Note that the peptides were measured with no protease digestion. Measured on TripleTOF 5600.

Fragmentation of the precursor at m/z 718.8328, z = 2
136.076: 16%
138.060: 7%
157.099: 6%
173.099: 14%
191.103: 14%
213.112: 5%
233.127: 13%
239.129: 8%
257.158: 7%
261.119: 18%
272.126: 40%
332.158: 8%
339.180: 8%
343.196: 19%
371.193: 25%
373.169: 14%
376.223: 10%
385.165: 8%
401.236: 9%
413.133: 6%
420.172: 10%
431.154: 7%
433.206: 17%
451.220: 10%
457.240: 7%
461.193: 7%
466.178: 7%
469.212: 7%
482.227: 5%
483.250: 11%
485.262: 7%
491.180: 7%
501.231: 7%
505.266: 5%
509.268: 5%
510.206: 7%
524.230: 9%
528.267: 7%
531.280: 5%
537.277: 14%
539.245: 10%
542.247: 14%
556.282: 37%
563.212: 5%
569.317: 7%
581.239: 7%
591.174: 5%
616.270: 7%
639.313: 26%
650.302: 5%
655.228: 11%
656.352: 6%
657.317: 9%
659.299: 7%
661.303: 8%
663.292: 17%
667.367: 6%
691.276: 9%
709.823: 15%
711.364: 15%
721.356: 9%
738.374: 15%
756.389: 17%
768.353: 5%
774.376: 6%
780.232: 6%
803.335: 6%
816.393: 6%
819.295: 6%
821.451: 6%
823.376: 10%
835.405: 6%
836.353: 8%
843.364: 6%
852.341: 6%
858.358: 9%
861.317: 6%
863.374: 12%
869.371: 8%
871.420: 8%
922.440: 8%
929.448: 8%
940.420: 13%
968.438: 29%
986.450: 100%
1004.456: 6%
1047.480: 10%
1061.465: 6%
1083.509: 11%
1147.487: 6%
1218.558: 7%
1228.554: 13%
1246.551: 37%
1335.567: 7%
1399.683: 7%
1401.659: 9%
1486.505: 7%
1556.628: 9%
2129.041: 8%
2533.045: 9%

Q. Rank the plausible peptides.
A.
1) VGDVGQTVDDPYAT - 99%

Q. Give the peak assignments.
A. 136.076 -> Imm-Y, 157.099 -> b2, 191.103 -> y2, 272.126 -> b3, 332.158 -> PYA internal, 343.196 -> a4, 371.193 -> b4, 433.206 -> y4-H2O, 451.220 -> y4, 491.180 -> DDPY internal, 539.245 -> b6-NH3, 556.282 -> b6, 639.313 -> b7-H2O, 657.317 -> b7, 709.823 -> parent-H2O++, 738.374 -> b8-H2O, 756.389 -> b8, 863.374 -> y8-H2O, 871.420 -> b9, 968.438 -> b10-H2O, 986.450 -> b10, 1083.509 -> b11, 1218.558 -> a12, 1228.554 -> b12-H2O, 1246.551 -> b12

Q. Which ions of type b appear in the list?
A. b2, b3, b4, b6, b7, b8, b9, b10, b11 and b12.

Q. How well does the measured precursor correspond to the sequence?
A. Against the calculated m/z of 718.8306, the error is +3.0 ppm.

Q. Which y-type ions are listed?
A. y2 and y4.

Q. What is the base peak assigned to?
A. The peak at m/z 986.450 belongs to b10, i.e. the first 10 residues (VGDVGQTVDD), charge 1+.